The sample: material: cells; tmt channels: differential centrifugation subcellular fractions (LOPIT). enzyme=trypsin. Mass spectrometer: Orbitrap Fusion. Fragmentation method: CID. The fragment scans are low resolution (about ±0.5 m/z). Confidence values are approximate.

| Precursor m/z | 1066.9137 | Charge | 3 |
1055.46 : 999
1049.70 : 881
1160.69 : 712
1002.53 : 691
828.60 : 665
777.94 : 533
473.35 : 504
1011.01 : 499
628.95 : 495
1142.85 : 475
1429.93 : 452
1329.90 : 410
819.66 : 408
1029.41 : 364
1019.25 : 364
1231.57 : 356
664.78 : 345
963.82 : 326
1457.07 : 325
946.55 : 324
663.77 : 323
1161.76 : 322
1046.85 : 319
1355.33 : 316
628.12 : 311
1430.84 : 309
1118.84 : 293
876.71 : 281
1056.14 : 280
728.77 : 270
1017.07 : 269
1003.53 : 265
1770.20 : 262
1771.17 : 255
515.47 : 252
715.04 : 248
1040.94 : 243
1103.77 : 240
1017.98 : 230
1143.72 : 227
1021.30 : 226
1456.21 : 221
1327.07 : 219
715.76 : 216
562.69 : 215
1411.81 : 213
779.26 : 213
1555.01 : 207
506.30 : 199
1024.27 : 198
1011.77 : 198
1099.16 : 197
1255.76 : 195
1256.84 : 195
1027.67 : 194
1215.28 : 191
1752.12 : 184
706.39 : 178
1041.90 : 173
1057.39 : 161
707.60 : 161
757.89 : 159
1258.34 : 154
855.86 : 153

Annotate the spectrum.
473.35 (y2+); 1002.53 (y8+); 1103.77 (y9+); 1160.69 (y10+); 1231.57 (y11+); 1429.93 (y13+); 715.76 (y13++); 515.47 (b7++); 1142.85 (b8+); 1255.76 (b9+); 1555.01 (b12+); 828.60 (b13++); 1770.20 (b14+); 1099.16 (b19++); 706.39 (y13-H2O++); 819.66 (b13-H2O++); 876.71 (b14-H2O++); 1011.01 (b17-H2O++); 1118.84 (b20-H2O++); 1029.41 (y19++ or b7+); 1003.53 (y8+ iso1); 1143.72 (b8+ iso1); 1161.76 (y10+ iso1); 1430.84 (y13+ iso1); 1771.17 (b14+ iso1)

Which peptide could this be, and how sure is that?
[+229.1629]-VQETLQTLLAEVTNPTAGTGPNSSSPK[+229.1629]
Confidence: 99%

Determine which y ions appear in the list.
y2, y8, y9, y10, y11 and y13.

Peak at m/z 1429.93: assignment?
The m/z 1429.93 peak is y13+, meaning the last 13 residues (PTAGTGPNSSSPK), charge 1+.

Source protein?
Exportin-1/Importin-beta-like domain-containing protein (PAPYR_7513, A0ABQ8UFC4), residues 1032 to 1058.